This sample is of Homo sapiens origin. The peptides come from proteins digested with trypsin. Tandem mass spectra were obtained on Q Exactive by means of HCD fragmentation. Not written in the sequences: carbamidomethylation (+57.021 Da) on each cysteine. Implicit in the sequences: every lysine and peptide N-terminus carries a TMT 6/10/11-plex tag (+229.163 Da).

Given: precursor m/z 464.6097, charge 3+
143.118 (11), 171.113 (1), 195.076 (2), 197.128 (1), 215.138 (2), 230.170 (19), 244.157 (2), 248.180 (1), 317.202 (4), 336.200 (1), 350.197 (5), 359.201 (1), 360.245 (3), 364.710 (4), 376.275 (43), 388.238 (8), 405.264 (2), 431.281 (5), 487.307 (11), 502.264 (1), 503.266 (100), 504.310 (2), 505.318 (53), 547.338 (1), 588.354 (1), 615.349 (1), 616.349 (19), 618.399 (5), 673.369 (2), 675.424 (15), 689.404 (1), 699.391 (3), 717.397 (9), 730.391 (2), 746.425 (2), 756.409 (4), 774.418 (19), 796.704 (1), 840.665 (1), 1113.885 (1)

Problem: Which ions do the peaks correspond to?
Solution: y1 +K = 376.275 | y2 +E = 505.318 | y3 +L = 618.399 | y4 +G = 675.424 | b1 +S = 317.202 | b2 +A = 388.238 | b3 +D = 503.266 | b4 +L = 616.349 | b5 +T = 717.397 | b6 +G = 774.418 | y2-H2O = 487.307 | y2-H2O^2+ = 244.157 | b5-H2O = 699.391 | b6-H2O = 756.409 | a2 = 360.245 | a4 = 588.354 | a5 = 689.404 | a6 = 746.425 | internal-GL-CO = 143.118 | internal-GL = 171.113 | internal-LT-H2O = 197.128 | internal-LT = 215.138 | tag ion = 230.170

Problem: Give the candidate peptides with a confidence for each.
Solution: SADLTGLEK (confidence 0.99)

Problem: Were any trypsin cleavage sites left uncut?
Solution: Missed sites: 0.

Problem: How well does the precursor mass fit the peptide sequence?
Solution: m/z (calc) = 464.6097; error = 0.0 ppm.

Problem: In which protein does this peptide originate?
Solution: Laminin subunit beta-3 (LAMB3, Q13751), residues 1144 to 1152.

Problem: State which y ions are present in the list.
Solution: y1, y2, y3 and y4.